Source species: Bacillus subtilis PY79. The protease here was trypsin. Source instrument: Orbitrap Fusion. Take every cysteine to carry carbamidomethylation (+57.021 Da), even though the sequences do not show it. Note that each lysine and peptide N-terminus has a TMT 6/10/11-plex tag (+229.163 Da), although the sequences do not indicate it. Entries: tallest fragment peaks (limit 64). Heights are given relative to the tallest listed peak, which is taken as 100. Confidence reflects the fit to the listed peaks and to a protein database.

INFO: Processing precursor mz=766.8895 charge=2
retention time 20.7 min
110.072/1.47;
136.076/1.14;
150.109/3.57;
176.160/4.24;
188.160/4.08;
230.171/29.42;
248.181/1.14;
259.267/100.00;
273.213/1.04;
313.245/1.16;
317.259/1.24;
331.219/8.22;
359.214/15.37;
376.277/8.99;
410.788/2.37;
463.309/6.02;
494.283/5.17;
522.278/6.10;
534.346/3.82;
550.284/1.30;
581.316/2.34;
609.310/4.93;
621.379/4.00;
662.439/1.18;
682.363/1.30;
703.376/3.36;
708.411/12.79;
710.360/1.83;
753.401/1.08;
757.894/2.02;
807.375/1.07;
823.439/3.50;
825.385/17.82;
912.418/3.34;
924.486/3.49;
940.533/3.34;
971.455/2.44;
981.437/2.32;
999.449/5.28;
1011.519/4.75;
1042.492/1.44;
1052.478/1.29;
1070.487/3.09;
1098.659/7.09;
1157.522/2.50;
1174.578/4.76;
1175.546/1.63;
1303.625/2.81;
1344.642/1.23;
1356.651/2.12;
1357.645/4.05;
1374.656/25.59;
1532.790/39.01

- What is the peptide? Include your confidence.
  EYSTDSSASK, 90%

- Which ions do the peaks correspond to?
  376.28	y1
463.31	y2
534.35	y3
621.38	y4
708.41	y5
823.44	y6
924.49	y7
1011.52	y8
1174.58	y9
359.21	b1
522.28	b2
609.31	b3
710.36	b4
825.39	b5
912.42	b6
999.45	b7
1070.49	b8
1157.52	b9
807.38	b5-H2O
981.44	b7-H2O
1052.48	b8-H2O
331.22	a1
494.28	a2
581.32	a3
682.36	a4
971.46	a7
1042.49	a8
757.89	precursor-H2O^2
1532.79	precursor
136.08	immonium Y
230.17	intact tag

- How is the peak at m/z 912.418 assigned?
  The annotation at m/z 912.418 is b6, which stands for the first 6 residues (EYSTDS), charge 1+.

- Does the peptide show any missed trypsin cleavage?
  Count: 0.

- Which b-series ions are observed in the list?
  b1, b2, b3, b4, b5, b6, b7, b8 and b9.

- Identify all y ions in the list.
  y1, y2, y3, y4, y5, y6, y7, y8 and y9.